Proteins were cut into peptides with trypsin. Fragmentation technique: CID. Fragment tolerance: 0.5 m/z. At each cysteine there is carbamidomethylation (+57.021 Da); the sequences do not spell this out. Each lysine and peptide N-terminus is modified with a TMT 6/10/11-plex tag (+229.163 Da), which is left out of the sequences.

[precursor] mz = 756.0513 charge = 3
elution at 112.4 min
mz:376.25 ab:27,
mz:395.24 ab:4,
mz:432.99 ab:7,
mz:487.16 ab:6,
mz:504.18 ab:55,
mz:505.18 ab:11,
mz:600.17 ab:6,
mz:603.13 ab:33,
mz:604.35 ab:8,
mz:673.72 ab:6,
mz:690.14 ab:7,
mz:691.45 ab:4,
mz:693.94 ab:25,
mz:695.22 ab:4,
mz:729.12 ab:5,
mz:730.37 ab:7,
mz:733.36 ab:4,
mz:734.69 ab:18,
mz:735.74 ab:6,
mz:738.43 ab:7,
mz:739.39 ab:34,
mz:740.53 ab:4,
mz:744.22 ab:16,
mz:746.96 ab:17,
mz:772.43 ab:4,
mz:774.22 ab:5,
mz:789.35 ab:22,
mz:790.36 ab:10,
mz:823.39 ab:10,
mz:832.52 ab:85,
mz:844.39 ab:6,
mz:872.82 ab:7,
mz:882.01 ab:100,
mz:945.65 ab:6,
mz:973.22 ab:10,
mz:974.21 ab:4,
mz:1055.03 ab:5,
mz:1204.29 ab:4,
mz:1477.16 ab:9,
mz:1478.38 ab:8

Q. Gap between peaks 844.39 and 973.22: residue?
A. The difference is 128.83, which corresponds to glutamate (E), residue mass 129.04.

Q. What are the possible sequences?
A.
  ELQDEESGSCLWVQK | confident

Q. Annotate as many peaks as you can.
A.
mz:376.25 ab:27 y1,
mz:395.24 ab:4 y4(2+),
mz:432.99 ab:7 ?,
mz:487.16 ab:6 ?,
mz:504.18 ab:55 y2,
mz:505.18 ab:11 y2 iso1,
mz:600.17 ab:6 b3,
mz:603.13 ab:33 y3 or b9(2+),
mz:604.35 ab:8 ?,
mz:673.72 ab:6 b10-H2O(2+),
mz:690.14 ab:7 ?,
mz:691.45 ab:4 ?,
mz:693.94 ab:25 ?,
mz:695.22 ab:4 ?,
mz:729.12 ab:5 ?,
mz:730.37 ab:7 b11-H2O(2+),
mz:733.36 ab:4 ?,
mz:734.69 ab:18 ?,
mz:735.74 ab:6 ?,
mz:738.43 ab:7 ?,
mz:739.39 ab:34 b11(2+),
mz:740.53 ab:4 ?,
mz:744.22 ab:16 ?,
mz:746.96 ab:17 ?,
mz:772.43 ab:4 y4-NH3,
mz:774.22 ab:5 ?,
mz:789.35 ab:22 y4,
mz:790.36 ab:10 y4 iso1,
mz:823.39 ab:10 b12-H2O(2+),
mz:832.52 ab:85 b12(2+),
mz:844.39 ab:6 b5,
mz:872.82 ab:7 b13-H2O(2+),
mz:882.01 ab:100 b13(2+),
mz:945.65 ab:6 ?,
mz:973.22 ab:10 b6,
mz:974.21 ab:4 b6 iso1,
mz:1055.03 ab:5 ?,
mz:1204.29 ab:4 b9,
mz:1477.16 ab:9 ?,
mz:1478.38 ab:8 ?